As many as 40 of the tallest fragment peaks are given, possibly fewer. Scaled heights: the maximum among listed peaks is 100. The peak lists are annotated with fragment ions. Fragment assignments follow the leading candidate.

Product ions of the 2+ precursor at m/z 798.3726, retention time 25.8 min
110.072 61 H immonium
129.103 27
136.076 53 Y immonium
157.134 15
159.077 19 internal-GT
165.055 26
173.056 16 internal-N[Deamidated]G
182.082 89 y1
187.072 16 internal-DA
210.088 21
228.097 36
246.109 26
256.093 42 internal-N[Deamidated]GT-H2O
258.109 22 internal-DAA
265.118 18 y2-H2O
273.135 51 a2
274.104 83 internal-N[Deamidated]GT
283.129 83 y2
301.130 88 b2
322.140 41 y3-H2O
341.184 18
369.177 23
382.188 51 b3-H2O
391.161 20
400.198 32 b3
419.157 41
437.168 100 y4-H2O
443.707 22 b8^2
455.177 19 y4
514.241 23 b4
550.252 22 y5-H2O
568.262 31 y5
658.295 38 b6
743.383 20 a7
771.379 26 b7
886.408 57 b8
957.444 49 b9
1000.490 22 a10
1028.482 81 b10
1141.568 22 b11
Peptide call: HYVNSGIDAALN[Deamidated]GTY
ID confidence: near certain, 99%
PTMs: deamidation on N12
Calculated monoisotopic mass: 1594.7264 Da
From protein: Putative Nitrite oxidoreductase, alpha subunit (NITMOv2_4538, A0A0K2GJY5)
Location: 453-467
Observed mass: 1594.731 Da

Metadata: The biological source of the sample is Nitrospira moscoviensis. Conditions of this sample: strain: M-1; genome: NZ_CP011801.1; material: cells; medium: NOB mineral salts medium with nitrite; setting: membrane bioreactor, steady state; extract: membrane protein fraction (DDM solubilised). Proteolysis was carried out with chymotrypsin. MS instrument: Q Exactive.